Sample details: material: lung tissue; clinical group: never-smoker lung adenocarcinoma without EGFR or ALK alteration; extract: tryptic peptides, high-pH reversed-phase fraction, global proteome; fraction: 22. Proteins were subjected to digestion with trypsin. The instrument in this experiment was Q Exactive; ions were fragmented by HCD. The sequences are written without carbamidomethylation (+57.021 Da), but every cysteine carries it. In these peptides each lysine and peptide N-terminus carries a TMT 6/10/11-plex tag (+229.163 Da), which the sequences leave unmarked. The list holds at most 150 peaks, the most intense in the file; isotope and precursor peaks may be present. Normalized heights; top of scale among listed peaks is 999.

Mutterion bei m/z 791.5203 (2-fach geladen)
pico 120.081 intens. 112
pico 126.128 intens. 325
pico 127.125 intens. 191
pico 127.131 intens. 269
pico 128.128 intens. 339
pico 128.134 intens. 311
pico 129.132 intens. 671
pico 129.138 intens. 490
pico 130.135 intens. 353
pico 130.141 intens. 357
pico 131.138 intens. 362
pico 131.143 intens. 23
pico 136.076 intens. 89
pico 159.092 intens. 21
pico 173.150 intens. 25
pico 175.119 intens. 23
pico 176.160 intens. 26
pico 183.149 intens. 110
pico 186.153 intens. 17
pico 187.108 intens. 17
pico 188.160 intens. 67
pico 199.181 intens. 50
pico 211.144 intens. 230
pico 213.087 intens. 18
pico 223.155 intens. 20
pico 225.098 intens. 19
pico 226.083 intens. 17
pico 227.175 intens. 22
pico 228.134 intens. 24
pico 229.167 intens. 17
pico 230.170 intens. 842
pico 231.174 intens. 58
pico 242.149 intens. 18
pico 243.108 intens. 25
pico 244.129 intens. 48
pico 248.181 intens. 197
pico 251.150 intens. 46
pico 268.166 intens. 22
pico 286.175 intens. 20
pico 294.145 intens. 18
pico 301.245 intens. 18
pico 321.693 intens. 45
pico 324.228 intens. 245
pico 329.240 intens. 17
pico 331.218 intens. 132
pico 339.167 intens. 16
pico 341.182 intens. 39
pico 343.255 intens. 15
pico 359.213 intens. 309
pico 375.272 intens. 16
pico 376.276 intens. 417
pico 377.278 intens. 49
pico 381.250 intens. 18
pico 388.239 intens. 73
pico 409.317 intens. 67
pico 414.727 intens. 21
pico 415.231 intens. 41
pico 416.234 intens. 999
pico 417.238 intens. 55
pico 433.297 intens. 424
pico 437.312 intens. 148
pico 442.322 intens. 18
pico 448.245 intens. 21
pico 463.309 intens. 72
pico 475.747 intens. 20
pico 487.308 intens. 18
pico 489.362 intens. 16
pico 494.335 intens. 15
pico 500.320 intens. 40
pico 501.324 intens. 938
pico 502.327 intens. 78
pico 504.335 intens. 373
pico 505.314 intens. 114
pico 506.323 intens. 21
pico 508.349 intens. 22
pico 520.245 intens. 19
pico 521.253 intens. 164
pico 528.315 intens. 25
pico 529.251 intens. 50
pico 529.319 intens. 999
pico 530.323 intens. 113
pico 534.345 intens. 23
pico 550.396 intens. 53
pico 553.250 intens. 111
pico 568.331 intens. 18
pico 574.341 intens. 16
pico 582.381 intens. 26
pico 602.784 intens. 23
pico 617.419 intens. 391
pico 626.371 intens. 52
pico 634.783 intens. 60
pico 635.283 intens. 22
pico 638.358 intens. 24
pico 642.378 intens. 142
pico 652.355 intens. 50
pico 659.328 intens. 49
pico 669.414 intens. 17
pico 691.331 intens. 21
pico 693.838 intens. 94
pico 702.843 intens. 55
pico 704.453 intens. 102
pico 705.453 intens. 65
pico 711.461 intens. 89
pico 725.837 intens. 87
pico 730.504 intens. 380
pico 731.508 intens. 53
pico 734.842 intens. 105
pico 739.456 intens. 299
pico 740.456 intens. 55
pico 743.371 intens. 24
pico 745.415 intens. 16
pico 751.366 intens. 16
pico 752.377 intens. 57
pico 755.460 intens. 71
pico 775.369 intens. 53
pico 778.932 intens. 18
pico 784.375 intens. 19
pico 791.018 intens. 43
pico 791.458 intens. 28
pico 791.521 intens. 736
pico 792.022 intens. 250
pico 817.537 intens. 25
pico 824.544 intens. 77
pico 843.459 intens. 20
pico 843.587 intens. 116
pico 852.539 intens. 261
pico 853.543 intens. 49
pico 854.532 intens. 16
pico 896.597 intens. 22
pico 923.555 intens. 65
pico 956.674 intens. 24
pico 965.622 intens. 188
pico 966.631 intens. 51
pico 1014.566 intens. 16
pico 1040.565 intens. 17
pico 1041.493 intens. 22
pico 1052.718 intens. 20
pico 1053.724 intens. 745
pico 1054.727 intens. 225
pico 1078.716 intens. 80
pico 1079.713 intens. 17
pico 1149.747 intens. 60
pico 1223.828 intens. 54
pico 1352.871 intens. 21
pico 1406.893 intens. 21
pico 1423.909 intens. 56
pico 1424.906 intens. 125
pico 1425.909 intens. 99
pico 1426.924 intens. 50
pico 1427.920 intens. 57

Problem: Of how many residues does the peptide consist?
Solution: A total of 11 residues.

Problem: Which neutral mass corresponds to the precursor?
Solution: 1581.026 Da, where the mass equals 2 times (m/z − 1.00728).

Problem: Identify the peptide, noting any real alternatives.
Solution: EGIPLIILAGK
Conf.: confident, 99%
Alternatives: nothing close

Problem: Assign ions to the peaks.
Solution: 376.276 -> y1 +K; 433.297 -> y2 +G; 504.335 -> y3 +A; 617.419 -> y4 +L; 730.504 -> y5 +I; 843.587 -> y6 +I; 956.674 -> y7 +L; 1053.724 -> y8 +P; 1223.828 -> y10 +GI; 359.213 -> b1 +E; 416.234 -> b2 +G; 529.319 -> b3 +I; 626.371 -> b4 +P; 739.456 -> b5 +L; 852.539 -> b6 +I; 965.622 -> b7 +I; 1078.716 -> b8 +L; 1149.747 -> b9 +A; 487.308 -> y3-17; 331.218 -> a1; 388.239 -> a2; 501.324 -> a3; 711.461 -> a5; 824.544 -> a6; 791.521 -> precursor(2+); 183.149 -> int(IP-28); 199.181 -> int(LI-28); 211.144 -> int(IP); 227.175 -> int(LI); 242.149 -> int(LAG); 268.166 -> int(GIP); 324.228 -> int(IPL); 381.250 -> int(GIPL); 437.312 -> int(IPLI); 550.396 -> int(PLIIL); 230.170 -> tag ion; 126.128 -> reporter ion; 127.125 -> reporter ion; 127.131 -> reporter ion; 128.128 -> reporter ion; 128.134 -> reporter ion; 129.132 -> reporter ion; 129.138 -> reporter ion; 130.135 -> reporter ion; 130.141 -> reporter ion; 131.138 -> reporter ion; 131.143 -> reporter ion; 231.174 -> tag ion M+1; 377.278 -> y1 M+1; 417.238 -> b2 M+1; 502.327 -> a3 M+1; 530.323 -> b3 M+1; 731.508 -> y5 M+1; 740.456 -> b5 M+1; 792.022 -> precursor(2+) M+1; 853.543 -> b6 M+1; 966.631 -> b7 M+1; 1054.727 -> y8 M+1; 1079.713 -> b8 M+1